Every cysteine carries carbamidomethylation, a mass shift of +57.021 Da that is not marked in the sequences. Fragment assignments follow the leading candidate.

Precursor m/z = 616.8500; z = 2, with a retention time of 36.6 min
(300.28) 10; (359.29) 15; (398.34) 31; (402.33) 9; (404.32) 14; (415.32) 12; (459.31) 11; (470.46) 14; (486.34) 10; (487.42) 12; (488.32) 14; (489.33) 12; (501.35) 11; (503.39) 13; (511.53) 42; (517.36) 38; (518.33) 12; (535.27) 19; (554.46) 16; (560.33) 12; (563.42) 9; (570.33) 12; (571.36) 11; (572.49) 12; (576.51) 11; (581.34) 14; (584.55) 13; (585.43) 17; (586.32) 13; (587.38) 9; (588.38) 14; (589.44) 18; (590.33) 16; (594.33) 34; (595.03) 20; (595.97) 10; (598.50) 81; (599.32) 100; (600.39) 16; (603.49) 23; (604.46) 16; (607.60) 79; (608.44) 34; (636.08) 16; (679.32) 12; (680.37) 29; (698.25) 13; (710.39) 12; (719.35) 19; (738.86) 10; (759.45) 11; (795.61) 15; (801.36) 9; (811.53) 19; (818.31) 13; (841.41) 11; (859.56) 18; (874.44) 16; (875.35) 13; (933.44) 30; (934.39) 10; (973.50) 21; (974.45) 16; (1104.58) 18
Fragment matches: {"y3 or b3": 359.29, "y9 2+ or b9 2+": 487.42, "y4": 488.32, "b5-NH3": 570.33, "p-H2O 2+": 607.60, "y7": 759.45, "y8 or b8": 874.44, "y9 or b9": 973.50, "y10": 1104.58}
ID: KMVDITGEVLK [98%]
Mods: none
Elemental formula: C54H97N13O17S
Calculated mass: 1231.6846 Da
Error: +0.7 ppm
Bond coverage: 3 of 10
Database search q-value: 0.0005
Protein's organism: Chlamydomonas reinhardtii
Precursor neutral mass: 1231.685 Da

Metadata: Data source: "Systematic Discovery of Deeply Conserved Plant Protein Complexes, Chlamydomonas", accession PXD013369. Species: Chlamydomonas reinhardtii. Recorded for this sample: run type: fraction series; material: whole cells; fraction: 50. Peptides were produced with trypsin as the protease. Tandem mass spectra were obtained by CID. Fragment m/z values are accurate only to about 0.5.